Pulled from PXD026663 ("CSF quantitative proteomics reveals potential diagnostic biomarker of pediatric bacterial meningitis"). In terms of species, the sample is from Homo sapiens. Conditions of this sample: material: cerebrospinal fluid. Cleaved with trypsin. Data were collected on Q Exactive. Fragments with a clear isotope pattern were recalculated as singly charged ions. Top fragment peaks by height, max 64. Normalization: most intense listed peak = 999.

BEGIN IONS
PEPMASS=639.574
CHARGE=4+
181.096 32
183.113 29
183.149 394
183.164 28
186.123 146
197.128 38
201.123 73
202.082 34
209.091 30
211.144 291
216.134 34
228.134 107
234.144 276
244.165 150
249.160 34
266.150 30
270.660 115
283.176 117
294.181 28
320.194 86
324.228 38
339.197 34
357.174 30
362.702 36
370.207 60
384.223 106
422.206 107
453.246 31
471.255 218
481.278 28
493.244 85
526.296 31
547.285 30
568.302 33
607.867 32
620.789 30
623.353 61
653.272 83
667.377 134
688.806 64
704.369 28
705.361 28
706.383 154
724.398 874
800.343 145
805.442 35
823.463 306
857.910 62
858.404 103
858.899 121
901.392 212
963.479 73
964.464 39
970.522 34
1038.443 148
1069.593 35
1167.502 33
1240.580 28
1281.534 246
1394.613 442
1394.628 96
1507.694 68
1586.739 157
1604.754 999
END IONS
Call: [Carbamidomethyl]-TPKSPVGVQPILNEHTFC[Carbamidomethyl]AGMSK, probability 70%
Peak annotations: int. PI-CO 183.149; int. PV 197.128; int. PI 211.144; y2-H2O+ 216.134; a2+ 228.134; y2+ 234.144; int. PIL 324.228; int. LNE 357.174; b7++ 362.702; b3+ 384.223; y4+ 422.206; b4-H2O+ 453.246; b4+ 471.255; int. PVGVQ 481.278; y5+ 493.244; y6+ 653.272; b6+ 667.377; y12-H2O++ 688.806; int. PILNEH 704.369; b7-H2O+ 706.383; b7+ 724.398; y7+ 800.343; b8+ 823.463; y15-H2O++ 857.910; y15-NH3++ 858.404; y15-NH3++ isotope 858.899; y8+ 901.392; y9+ 1038.443; y11+ 1281.534; y12+ 1394.613; y13+ 1507.694; y14-H2O+ 1586.739; y14+ 1604.754